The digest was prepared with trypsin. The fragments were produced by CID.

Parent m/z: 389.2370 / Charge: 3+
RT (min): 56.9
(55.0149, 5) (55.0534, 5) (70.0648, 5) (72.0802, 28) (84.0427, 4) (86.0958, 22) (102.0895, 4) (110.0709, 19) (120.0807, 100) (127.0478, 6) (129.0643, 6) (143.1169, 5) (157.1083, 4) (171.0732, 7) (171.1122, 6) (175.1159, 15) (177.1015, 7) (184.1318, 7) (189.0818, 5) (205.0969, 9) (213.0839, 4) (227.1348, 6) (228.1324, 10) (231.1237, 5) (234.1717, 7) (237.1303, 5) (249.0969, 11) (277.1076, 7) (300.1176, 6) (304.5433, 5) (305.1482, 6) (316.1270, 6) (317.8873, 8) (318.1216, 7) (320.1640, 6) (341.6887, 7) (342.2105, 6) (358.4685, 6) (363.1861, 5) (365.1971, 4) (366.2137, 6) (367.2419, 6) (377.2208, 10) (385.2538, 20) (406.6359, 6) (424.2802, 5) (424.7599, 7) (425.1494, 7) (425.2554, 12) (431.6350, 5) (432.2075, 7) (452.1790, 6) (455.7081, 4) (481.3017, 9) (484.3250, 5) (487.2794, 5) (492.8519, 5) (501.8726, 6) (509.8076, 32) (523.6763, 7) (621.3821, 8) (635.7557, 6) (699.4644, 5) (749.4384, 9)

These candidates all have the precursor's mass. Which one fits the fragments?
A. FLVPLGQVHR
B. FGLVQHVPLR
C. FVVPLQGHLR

Candidate B. Totals of matched b and y ions: 2 for A, 10 for B and 3 for C.

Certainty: 0.90
Assigned peaks: 70.0648 [immonium P], 72.0802 [immonium V], 86.0958 [immonium L/I], 110.0709 [immonium H], 120.0807 [immonium F], 143.1169 [internal-GL-CO], 157.1083 [y1-H2O], 171.1122 [internal-GL], 175.1159 [y1], 177.1015 [a2], 205.0969 [b2], 228.1324 [internal-VQ], 341.6887 [b6 2+], 367.2419 [y3-H2O], 385.2538 [y3], 424.7599 [y7 2+], 481.3017 [y8 2+], 484.3250 [y4], 487.2794 [b9-H2O 2+], 509.8076 [y9 2+], 621.3821 [y5], 749.4384 [y6]